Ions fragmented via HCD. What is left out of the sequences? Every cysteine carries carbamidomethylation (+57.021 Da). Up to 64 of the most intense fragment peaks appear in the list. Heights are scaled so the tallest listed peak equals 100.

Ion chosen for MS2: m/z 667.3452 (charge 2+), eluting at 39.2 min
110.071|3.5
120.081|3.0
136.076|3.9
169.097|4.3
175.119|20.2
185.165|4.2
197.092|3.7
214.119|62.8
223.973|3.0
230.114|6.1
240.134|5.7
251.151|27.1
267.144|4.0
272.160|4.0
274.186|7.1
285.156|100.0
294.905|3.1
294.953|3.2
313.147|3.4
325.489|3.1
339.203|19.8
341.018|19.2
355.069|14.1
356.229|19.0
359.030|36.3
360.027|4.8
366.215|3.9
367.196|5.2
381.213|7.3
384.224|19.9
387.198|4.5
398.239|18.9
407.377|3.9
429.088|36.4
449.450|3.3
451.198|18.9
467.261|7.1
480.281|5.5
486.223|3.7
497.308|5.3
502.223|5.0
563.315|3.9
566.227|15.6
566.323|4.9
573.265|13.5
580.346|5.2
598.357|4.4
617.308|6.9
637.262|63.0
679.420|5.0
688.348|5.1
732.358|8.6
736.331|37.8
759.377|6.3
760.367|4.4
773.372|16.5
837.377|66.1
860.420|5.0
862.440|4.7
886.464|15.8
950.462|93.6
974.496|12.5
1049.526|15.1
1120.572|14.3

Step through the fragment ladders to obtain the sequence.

A neutral mass of 1332.676 Da follows from the precursor at m/z 667.3452 with charge 2+.

y-ion ladder, read starting at the C-terminus, from H2O plus a proton (19.018):
y1 175.119: +156.101 = R
y3 451.198: +276.079 = a gap (could be E + M(+15.99), in either order)
y4 566.227: +115.029 = D
y5 637.262: +71.035 = A
y6 736.331: +99.069 = V
y7 837.377: +101.046 = T
y8 950.462: +113.085 = L/I
y9 1049.526: +99.064 = V
y10 1120.572: +71.046 = A
MH+ exceeds the last y ion by 213.11, corresponding to a gap (could be G + R, or N + V, in either order)

b ladder from the N-terminus, baseline proton = 1.007:
b2 214.119: +213.112 = a gap (could be G + R, or N + V, in either order)
b3 285.156: +71.037 = A
b4 384.224: +99.068 = V
b5 497.308: +113.084 = L/I
b6 598.357: +101.049 = T

That gives <213.112>AVLTVAD<276.079>R; these steps do not settle the rest. L stands for leucine or isoleucine, which have the same mass.

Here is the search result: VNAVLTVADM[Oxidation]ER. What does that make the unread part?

213.112 = VN (calculated 213.111)
276.079 = M[Oxidation]E (calculated 276.078)
Whole peptide: calculated 1332.671 Da, measured 1332.676.

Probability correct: 99%
Labelled peaks: y1 175.12, b2-NH3 197.09, b2 214.12, b3-H2O 267.14, int(TVA) 272.16, b3 285.16, a4 356.23, b4-H2O 366.22, b4-NH3 367.20, b4 384.22, y3-CH4SO 387.20, int(NAVL) 398.24, y3 451.20, b5-NH3 480.28, b5 497.31, y4-CH4SO 502.22, y4 566.23, y5-CH4SO 573.27, b6-H2O 580.35, b6 598.36, y5 637.26, b7-H2O 679.42, y6 736.33, y7 837.38, y8-CH4SO 886.46, y8 950.46, y9 1049.53, y10 1120.57